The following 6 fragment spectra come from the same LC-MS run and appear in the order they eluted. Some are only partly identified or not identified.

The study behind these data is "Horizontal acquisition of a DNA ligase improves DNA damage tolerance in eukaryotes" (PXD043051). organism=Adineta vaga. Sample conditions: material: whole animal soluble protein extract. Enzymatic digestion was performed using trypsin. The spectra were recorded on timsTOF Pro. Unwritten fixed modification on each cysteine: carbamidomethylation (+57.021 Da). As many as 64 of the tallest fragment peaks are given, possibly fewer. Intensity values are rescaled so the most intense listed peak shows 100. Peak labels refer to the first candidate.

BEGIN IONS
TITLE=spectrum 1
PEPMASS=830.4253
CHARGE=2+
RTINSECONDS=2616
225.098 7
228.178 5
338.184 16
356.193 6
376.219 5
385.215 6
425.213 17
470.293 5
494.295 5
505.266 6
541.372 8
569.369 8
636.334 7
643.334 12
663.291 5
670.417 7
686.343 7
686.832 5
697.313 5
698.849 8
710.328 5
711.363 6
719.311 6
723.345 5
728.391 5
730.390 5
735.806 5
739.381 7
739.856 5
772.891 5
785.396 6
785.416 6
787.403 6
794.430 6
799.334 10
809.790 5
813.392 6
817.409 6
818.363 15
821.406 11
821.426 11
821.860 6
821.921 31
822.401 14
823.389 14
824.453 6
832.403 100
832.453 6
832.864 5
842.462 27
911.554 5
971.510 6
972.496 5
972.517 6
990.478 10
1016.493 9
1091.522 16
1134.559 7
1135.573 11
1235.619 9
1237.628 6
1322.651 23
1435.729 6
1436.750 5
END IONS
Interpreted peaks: 842.462 = y7, 971.510 = y8, 1134.559 = y9, 1235.619 = y10, 1322.651 = y11, 1435.729 = y12, 225.098 = b2, 338.184 = b3, 425.213 = b4, 818.363 = b7, 728.391 = y6-17, 824.453 = y7-18, 821.406 = parent-18^2, 972.517 = y8 13C
Leading candidate: SHLSTYEPQLDELK
P(correct): 0.90
Alternative assignments: none close
Precursor error: +12.6 ppm; Neutral mass: 1658.836 Da

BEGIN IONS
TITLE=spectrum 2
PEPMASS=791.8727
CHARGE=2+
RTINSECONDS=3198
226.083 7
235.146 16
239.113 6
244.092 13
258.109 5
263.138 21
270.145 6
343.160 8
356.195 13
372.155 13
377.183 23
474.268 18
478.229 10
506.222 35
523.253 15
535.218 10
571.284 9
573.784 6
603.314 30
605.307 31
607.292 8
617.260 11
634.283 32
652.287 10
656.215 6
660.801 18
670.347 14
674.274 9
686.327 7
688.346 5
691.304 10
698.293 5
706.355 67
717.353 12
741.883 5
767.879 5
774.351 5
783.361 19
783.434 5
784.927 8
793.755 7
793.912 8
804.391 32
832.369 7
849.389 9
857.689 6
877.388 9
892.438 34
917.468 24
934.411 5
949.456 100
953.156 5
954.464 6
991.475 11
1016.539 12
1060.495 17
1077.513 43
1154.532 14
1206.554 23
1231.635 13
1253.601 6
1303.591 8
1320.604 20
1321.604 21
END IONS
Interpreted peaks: 634.283 = y5, 691.304 = y6, 804.391 = y7, 917.468 = y8, 1077.513 = y9, 343.160 = b3, 506.222 = b4, 892.438 = b7, 949.456 = b8, 617.260 = y5-17, 674.274 = y6-17, 1060.495 = y9-17, 783.361 = parent-17^2
Leading candidate: NVEYCLLGDQTDR
P(correct): 0.55
Alternative assignments: something unlisted - 0.45
Neutral mass: 1581.731 Da

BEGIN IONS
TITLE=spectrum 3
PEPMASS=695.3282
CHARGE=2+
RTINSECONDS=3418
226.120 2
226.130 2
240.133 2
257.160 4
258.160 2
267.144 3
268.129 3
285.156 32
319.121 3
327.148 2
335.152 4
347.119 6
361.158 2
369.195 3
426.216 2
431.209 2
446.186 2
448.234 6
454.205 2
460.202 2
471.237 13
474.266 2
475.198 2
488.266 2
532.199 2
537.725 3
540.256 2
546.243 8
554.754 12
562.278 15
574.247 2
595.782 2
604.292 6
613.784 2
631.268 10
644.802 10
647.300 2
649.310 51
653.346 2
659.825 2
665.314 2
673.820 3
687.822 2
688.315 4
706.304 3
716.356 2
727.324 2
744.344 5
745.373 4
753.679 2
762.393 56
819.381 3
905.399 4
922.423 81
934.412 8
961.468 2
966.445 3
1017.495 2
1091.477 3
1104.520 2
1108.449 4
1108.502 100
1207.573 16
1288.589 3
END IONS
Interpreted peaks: 706.304 = y6, 819.381 = y7, 934.412 = y8, 1104.520 = y10, 268.129 = b3-18
Leading candidate: DVAGIDINMGCPK
P(correct): 0.65
Alternative assignments: something unlisted - 0.35
Neutral mass: 1388.642 Da

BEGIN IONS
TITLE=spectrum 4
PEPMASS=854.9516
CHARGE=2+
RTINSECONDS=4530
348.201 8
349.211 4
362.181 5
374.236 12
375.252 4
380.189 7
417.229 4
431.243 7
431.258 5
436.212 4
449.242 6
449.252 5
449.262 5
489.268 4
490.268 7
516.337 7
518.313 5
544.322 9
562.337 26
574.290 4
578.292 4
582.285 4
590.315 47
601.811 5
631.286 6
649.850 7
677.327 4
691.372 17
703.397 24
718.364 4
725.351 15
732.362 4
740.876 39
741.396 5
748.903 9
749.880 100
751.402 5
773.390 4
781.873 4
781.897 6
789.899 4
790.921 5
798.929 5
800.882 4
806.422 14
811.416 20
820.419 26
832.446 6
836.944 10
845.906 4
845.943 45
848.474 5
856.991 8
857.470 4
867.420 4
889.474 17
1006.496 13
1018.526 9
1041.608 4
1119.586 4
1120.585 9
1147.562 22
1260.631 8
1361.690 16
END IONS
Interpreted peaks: no ion series assigned
Leading candidate: no peptide assigned
Neutral mass: 1707.889 Da

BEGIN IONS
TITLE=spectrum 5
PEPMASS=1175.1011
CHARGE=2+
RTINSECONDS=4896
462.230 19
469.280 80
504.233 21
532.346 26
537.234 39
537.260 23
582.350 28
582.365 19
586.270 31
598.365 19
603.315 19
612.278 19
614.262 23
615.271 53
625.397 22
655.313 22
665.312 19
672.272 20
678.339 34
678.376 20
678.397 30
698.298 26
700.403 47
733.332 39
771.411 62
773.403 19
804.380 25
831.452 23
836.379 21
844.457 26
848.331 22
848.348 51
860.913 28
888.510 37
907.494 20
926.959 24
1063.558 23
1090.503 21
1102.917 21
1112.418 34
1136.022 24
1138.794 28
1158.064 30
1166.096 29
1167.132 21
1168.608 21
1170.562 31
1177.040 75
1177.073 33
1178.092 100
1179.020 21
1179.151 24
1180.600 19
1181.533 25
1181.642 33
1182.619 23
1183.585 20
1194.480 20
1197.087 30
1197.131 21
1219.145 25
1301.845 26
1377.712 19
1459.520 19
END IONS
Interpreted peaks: no ion series assigned
Leading candidate: unassigned
Neutral mass: 2348.188 Da

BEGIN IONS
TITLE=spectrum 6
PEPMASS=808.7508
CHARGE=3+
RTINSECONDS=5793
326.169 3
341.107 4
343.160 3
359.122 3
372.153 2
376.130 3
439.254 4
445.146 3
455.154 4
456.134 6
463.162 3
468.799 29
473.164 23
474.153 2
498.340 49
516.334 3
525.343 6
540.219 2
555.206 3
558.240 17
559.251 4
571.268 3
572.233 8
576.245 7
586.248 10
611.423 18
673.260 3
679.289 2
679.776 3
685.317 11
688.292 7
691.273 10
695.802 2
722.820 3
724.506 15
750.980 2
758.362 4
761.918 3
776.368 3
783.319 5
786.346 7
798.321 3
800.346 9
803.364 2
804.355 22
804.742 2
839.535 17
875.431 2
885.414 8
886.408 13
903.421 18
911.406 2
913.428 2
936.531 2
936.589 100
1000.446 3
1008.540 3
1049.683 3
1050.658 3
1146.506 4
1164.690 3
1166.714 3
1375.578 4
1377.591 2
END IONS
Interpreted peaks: no ion series assigned
Leading candidate: unassigned
Neutral mass: 2423.231 Da